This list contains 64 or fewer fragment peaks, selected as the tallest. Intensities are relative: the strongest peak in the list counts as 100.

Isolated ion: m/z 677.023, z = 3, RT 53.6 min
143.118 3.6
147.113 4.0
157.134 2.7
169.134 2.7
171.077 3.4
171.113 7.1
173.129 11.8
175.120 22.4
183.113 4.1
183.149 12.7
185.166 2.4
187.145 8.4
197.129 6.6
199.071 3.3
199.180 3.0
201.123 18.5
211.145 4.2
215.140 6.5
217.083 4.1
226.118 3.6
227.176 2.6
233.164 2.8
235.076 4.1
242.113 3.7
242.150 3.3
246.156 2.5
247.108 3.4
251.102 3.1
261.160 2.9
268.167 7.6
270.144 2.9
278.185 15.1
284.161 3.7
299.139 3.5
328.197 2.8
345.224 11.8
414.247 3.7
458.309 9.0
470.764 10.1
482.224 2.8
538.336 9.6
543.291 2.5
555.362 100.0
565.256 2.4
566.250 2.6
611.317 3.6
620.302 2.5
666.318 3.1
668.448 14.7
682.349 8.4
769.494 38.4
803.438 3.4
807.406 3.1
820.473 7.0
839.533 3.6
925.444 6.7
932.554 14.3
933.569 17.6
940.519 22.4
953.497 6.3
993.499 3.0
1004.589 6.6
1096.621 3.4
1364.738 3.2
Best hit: VTTTESVTDYYTLPIGIR [90%]
PTMs: none | Calculated mass: 2028.0415 Da | Explained intensity: 65% | Cleavages seen: 8 of 17 | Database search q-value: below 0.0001 | Protein: Beta-glucuronidase (Gusb, P12265) | Residues: 306-323 | Measured neutral mass: 2028.047 Da
Ion assignments:
143.118	int IG-CO
171.113	int IG
173.129	a2
175.120	y1
183.113	b2-H2O
183.149	int LP-CO
187.145	int TL-CO
197.129	int TL-H2O
199.071	int ES-H2O
201.123	b2
211.145	int LP
215.140	int TL
217.083	int ES
268.167	int PIG
278.185	y5 2+
284.161	b3-H2O
328.197	y3-NH3
345.224	y3
458.309	y4
538.336	y5-NH3
555.362	y5
668.448	y6
769.494	y7
932.554	y8

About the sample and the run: Species: Mus musculus. Digestion enzyme: trypsin. Acquisition instrument: Q Exactive.